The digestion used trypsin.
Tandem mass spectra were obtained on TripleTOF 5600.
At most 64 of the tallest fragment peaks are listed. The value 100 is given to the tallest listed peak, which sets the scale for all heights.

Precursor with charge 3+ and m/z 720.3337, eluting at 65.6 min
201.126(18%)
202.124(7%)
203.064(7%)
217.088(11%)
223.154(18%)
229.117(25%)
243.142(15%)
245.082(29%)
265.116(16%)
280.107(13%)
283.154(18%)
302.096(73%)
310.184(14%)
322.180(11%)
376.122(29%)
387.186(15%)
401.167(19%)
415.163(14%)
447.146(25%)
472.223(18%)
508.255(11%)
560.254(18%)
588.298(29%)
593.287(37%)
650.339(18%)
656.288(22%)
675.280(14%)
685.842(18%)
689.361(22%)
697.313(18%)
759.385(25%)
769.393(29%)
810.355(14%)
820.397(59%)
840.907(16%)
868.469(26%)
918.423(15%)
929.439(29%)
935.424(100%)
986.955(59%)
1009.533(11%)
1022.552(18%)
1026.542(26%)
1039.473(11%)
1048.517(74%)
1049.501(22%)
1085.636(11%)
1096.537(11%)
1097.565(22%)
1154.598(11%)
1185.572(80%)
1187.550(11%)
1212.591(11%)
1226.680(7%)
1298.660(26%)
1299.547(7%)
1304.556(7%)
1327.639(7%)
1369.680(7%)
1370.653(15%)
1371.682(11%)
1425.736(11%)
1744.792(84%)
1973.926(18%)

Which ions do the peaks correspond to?
| m/z | ion |
|---|---|
| 935.424 | y8+ |
| 1744.792 | y15+ |
| 1185.572 | y10+ |
| 1048.517 | y9+ |
| 302.096 | b3+ |
| 820.397 | y7+ |
| 986.955 | y17++ |
| 593.287 | y10++ |
| 588.298 | y5+ |
| 929.439 | y16++ |
| 1298.660 | y11+ |
| 229.117 | internal DI |
| 689.361 | y6+ |
| 1369.680 | y12+ |

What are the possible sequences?
GEDIDEMAIHIDMTGINER
Chance of being right: 0.99